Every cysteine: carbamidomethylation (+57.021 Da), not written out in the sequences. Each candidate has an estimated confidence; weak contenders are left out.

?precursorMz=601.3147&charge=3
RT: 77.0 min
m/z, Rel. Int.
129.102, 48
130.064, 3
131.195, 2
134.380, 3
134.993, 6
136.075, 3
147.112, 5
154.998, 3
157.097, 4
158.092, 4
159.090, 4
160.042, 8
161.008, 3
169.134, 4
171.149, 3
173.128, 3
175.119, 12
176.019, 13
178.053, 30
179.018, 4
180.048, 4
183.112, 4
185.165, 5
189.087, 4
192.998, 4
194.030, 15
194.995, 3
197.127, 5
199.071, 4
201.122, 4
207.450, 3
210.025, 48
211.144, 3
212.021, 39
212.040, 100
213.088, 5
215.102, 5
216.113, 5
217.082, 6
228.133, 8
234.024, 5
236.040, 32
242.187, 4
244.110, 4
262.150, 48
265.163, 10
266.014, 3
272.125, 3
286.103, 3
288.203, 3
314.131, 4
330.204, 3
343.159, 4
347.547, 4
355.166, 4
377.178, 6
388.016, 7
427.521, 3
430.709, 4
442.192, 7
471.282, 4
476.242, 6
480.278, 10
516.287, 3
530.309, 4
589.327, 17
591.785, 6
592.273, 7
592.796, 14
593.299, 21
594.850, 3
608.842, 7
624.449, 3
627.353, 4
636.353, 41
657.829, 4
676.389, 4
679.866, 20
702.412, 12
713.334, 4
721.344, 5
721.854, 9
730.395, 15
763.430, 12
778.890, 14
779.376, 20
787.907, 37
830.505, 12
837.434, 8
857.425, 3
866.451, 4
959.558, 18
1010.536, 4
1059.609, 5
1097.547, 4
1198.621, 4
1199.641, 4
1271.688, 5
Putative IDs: {"AGVDTSPDTQKILVDSR": "near certain"}
PTMs: none
Precursor mass error: +0.3 ppm
Matched intensity: 33%
Organism: Homo sapiens
Precursor neutral mass: 1800.922 Da
Residues the ladder does not order: A1-G2, P7-D8, T9-Q10
Assignments: y1 at 175.119; y2 at 262.150; y3 at 377.178; y4 at 476.242; y5 at 589.327; y6 at 702.412; y7 at 830.505; y9 at 1059.609; y9++ at 530.309; y11 at 1271.688; y11++ at 636.353; y12++ at 679.866; y13++ at 730.395; y14++ at 787.907; y15++ at 837.434; b3 at 228.133; b4 at 343.159; y1-NH3 at 158.092; y11-H2O++ at 627.353; y14-H2O++ at 778.890; y14-NH3++ at 779.376; y16-NH3++ at 857.425; internal GVD at 272.125; internal PDT at 314.131; internal PDTQ at 442.192

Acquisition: Organisms in this study: Homo sapiens and Mus musculus. Cleaved with trypsin. Mass spectrometer: Q Exactive.